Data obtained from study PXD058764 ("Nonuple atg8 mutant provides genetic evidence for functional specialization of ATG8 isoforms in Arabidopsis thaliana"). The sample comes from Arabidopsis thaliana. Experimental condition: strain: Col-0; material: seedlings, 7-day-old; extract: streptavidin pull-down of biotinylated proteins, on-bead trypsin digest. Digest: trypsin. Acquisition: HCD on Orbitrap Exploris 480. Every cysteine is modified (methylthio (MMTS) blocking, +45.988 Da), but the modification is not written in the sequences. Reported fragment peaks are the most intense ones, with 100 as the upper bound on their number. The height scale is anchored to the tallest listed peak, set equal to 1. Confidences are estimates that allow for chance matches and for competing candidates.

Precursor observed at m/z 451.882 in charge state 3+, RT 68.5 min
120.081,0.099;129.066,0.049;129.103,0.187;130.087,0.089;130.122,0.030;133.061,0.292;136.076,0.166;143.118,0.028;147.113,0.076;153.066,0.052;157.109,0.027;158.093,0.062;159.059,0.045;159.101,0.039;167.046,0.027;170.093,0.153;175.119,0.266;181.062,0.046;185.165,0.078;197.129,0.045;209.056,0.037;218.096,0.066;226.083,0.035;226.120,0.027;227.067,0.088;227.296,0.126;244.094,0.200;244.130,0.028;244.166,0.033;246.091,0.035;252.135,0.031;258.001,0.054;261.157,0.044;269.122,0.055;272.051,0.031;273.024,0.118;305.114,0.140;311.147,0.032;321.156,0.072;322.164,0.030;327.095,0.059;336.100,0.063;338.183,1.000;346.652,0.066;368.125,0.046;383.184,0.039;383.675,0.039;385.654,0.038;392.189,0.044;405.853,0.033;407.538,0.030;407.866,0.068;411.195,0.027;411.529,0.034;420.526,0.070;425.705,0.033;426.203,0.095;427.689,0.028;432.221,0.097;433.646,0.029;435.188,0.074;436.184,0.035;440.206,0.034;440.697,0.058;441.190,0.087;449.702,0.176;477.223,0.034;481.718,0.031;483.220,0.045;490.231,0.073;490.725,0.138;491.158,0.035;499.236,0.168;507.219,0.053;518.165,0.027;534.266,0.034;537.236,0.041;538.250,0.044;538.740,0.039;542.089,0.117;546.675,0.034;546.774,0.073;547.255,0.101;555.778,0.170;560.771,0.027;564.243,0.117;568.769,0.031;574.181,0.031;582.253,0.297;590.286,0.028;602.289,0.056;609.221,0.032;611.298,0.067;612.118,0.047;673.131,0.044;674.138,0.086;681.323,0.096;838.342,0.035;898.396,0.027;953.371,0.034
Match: DQIVDLTVGNNK plus a calcium ion in place of two protons (+37.947 Da), site not determined 90%
Source protein: Keratin, type I cytoskeletal 9 (KRT9, P35527) | Protein positions: 213-224 | Species: Homo sapiens | Precursor neutral mass: 1352.624 Da
Matched peaks: b2 (244.094); y1-H2O (129.103); y8++ (449.702); y10++ (555.778); y9++ (499.236); y9-NH3++ (490.725); y4 (432.221); y1-NH3 (130.087); b2-NH3 (227.067); y8-NH3++ (441.190); y1 (147.113); y10-H2O++ (546.774); y9-H2O++ (490.231); y11-NH3++ (611.298); y8-H2O++ (440.697); y2 (261.157); b2-H2O (226.083); b5 (609.221); y2-NH3 (244.130); y8 (898.396)